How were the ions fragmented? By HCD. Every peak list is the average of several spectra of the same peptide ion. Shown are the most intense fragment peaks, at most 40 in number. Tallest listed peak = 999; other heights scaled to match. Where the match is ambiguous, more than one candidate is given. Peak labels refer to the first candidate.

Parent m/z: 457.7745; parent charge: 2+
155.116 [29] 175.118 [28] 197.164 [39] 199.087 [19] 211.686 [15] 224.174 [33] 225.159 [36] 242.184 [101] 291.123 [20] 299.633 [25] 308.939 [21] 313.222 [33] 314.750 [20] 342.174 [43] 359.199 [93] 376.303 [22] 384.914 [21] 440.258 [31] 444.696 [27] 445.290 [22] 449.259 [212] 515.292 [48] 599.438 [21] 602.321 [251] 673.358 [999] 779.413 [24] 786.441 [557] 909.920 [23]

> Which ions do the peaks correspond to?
[(175.118, "y1"), (359.199, "y3"), (515.292, "y5"), (602.321, "y6"), (673.358, "y7"), (786.441, "y8"), (242.184, "b2"), (313.222, "b3"), (342.174, "y3-NH3"), (440.258, "y4-H2O"), (224.174, "b2-H2O"), (225.159, "b2-NH3"), (449.259, "prec-NH3²⁺")]

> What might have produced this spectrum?
KLASGVPSR (very strong, 99%)